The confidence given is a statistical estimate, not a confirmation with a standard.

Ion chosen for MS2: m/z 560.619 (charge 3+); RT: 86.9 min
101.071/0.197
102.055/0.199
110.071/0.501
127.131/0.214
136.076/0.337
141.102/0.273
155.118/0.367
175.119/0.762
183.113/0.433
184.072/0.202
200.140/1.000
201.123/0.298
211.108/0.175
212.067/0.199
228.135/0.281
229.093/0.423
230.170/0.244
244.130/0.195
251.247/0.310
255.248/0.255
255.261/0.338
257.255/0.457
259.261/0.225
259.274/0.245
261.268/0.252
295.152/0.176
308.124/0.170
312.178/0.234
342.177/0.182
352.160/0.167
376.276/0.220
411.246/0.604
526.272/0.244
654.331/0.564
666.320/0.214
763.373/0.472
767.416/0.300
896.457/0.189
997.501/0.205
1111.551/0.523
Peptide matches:
1) NLNNINTELQDVHR (99%)
Modifications: none
Theoretical neutral mass: 1678.8387 Da
Explained intensity: 56%
Bond coverage: 11 of 13
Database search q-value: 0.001
Observed mass: 1678.835 Da
Order not shown by the fragments: N1-L2, N4-I5
Marked peaks: 200.140 (a2), 175.119 (y1), 411.246 (y3), 654.331 (y5), 1111.551 (y9), 110.071 (imm(H)), 229.093 (int(NN)), 767.416 (y6), 228.135 (b2), 526.272 (y4), 312.178 (y2), 666.320 (b6-NH3), 997.501 (y8), 102.055 (imm(E)), 101.071 (imm(Q)), 896.457 (y7), 342.177 (b3), 295.152 (y2-NH3), 211.108 (b2-NH3), 352.160 (int(DVH))

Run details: Source species: Mytilus galloprovincialis. Proteins were proteolysed with trypsin. The instrument was LTQ Orbitrap Elite.